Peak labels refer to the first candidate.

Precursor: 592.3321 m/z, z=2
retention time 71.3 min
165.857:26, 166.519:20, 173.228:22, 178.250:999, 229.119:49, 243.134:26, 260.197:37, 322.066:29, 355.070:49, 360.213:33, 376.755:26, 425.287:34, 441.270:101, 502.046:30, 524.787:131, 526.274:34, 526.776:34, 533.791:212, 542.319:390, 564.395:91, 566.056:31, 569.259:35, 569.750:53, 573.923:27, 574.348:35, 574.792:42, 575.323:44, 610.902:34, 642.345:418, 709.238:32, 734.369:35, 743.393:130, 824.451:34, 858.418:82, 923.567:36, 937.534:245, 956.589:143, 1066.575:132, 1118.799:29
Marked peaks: y_3 = 360.213, y_6 = 642.345, y_7 = 743.393, y_8 = 858.418, b_4 = 441.270, b_5 = 542.319, b_8 = 824.451, b_9 = 937.534, b_10 = 1066.575, y_2-H2O = 229.119, int(IE) = 243.134
Candidate sequences:
  VLIDTPGQIEV (almost certain, 99%)
Mods: none
Monoisotopic mass: 1182.6496 Da
Intensity explained: 41%
Bond coverage: 6 of 10
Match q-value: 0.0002
Protein match: GPN-loop GTPase 1 (GPN1, Q9HCN4)
Precursor neutral mass: 1182.650 Da

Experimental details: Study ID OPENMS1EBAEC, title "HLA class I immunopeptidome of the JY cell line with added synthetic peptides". Species sampled: Homo sapiens. Sample conditions: strain: JY cell line. Digestion protocol: none (no protease). Fragmented using CID.